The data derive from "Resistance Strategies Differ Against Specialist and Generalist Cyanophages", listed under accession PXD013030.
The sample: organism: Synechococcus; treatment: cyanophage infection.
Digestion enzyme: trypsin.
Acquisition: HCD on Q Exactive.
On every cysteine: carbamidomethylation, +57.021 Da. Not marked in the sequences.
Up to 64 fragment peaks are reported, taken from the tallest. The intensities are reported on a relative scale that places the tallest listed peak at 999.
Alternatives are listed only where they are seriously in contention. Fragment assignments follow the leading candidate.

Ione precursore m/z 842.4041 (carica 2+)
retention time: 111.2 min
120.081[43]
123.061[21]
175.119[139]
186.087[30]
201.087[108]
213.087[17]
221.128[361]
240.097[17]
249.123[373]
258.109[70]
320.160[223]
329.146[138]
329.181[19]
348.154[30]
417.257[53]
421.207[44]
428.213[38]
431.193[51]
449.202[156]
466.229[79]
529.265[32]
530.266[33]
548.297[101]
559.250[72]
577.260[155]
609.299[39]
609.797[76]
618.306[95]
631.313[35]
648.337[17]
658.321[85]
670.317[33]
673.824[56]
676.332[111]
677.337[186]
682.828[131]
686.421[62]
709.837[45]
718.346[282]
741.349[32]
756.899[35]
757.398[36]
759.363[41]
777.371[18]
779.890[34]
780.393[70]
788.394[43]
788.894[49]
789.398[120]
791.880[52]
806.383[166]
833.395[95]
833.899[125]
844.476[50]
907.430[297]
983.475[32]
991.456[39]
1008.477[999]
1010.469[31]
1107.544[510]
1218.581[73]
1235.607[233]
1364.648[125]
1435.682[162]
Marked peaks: 175.119 [y1]; 417.257 [y3]; 548.297 [y4]; 677.337 [y5]; 806.383 [y6]; 907.430 [y7]; 1008.477 [y8]; 1107.544 [y9]; 1235.607 [y10]; 618.306 [y10^2+]; 1364.648 [y11]; 682.828 [y11^2+]; 1435.682 [y12]; 718.346 [y12^2+]; 791.880 [y13^2+]; 249.123 [b2]; 320.160 [b3]; 449.202 [b4]; 577.260 [b5]; 676.332 [b6]; 777.371 [b7]; 991.456 [y8-NH3]; 1218.581 [y10-NH3]; 609.299 [y10-H2O^2+]; 609.797 [y10-NH3^2+]; 673.824 [y11-H2O^2+]; 709.837 [y12-NH3^2+]; 431.193 [b4-H2O]; 559.250 [b5-H2O]; 658.321 [b6-H2O]; 759.363 [b7-H2O]; 221.128 [a2]; 421.207 [a4]; 648.337 [a6]; 833.395 [precursor-H2O^2+]; 201.087 [int. AE]; 240.097 [int. EQ-H2O]; 258.109 [int. EQ]; 329.146 [int. AEQ]; 329.181 [int. QVT]; 348.154 [int. FAE]; 428.213 [int. AEQV]; 120.081 [imm(F)]; 833.899 [precursor-H2O^2+ 13C]
Leading candidate: TFAEQVTTEEMNKR
Posterior probability: 99%
Chemical formula: C70H114N20O26S
Mass error: +0.2 ppm
Explained intensity: 88%
Observed mass: 1682.794 Da
Order taken from the database: N12-K13